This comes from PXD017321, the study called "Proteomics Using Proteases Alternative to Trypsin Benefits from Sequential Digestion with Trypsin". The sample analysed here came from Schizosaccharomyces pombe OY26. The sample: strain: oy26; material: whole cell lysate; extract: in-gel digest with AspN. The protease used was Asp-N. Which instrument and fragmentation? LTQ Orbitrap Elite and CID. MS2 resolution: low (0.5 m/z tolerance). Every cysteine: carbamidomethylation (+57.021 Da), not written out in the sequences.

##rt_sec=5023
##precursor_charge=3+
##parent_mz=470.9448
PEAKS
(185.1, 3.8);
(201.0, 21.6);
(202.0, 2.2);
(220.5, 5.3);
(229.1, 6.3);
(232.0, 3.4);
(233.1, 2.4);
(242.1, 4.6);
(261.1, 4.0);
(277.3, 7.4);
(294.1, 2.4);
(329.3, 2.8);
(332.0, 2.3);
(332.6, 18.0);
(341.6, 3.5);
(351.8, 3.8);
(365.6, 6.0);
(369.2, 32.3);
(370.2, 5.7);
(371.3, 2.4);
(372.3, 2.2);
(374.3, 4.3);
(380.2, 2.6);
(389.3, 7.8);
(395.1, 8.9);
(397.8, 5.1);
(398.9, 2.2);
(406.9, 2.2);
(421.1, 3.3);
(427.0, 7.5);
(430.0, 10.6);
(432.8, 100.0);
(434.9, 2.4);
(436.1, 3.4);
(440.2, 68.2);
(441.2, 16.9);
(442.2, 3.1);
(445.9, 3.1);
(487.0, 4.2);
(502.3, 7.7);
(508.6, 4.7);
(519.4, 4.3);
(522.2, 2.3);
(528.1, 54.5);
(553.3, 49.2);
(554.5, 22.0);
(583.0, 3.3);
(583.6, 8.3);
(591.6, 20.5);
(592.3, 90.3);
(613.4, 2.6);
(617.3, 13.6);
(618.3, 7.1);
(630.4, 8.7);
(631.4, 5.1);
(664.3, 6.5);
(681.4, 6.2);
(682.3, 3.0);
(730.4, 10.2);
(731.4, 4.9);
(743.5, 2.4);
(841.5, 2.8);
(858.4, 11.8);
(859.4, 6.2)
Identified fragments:
y2	232.0
y3	369.2
y4	440.2
y5	553.3
y6	681.4
y7 2+	397.8
y9 2+	528.1
y10 2+	592.3
y10 3+	395.1
y11 3+	432.8
b2	229.1
b5	617.3
b6	730.4
b6 2+	365.6
b7	858.4
b7 2+	430.0
a2	201.0
y6-NH3 2+ or y6-H2O 2+	332.6
y3 isotope	370.2
y4 isotope	441.2
b5 isotope	618.3
y6 isotope	682.3
b6 isotope	731.4
b7 isotope	859.4
Possible peptides:
1. DIKLFLQLAHRG (99%)
Formula: C65H107N19O16
Precursor error: -1.2 ppm
Intensity explained: 74%
Protein: Large ribosomal subunit protein eL38B (rpl3802, Q09900)
Protein positions: 7-18
Measured neutral mass: 1409.813 Da
Residues the ladder does not order: L4-F5, R11-G12